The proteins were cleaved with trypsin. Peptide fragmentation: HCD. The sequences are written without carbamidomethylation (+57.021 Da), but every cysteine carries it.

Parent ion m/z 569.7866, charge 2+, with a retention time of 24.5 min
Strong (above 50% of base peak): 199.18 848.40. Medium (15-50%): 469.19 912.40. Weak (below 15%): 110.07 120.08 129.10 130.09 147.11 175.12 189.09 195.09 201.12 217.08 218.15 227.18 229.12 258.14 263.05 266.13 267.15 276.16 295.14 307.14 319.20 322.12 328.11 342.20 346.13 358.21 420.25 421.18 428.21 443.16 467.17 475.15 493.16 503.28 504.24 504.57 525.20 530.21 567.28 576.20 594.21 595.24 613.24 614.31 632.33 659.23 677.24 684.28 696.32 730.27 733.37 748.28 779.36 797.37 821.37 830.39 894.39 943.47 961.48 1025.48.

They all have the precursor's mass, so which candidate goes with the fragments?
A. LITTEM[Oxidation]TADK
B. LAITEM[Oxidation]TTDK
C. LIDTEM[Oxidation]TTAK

The answer is C.

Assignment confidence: very strong, 99%
Explained peaks:
* 147.11 = y1+
* 218.15 = y2+
* 319.20 = y3+
* 420.25 = y4+
* 567.28 = y5+
* 696.32 = y6+
* 797.37 = y7+
* 912.40 = y8+
* 1025.48 = y9+
* 227.18 = b2+
* 342.20 = b3+
* 129.10 = y1-H2O+
* 130.09 = y1-NH3+
* 201.12 = y2-NH3+
* 503.28 = y5-CH4SO+
* 632.33 = y6-CH4SO+
* 733.37 = y7-CH4SO+
* 779.36 = y7-H2O+
* 848.40 = y8-CH4SO+
* 894.39 = y8-H2O+
* 961.48 = y9-CH4SO+
* 504.24 = y9-H2O++
* 199.18 = a2+
* 189.09 = int. DT-CO
* 217.08 = int. DT
* 229.12 = int. ID
* 328.11 = int. DTE-H2O
* 346.13 = int. DTE
* 421.18 = int. M[Oxidation]TTA
* 493.16 = int. DTEM[Oxidation]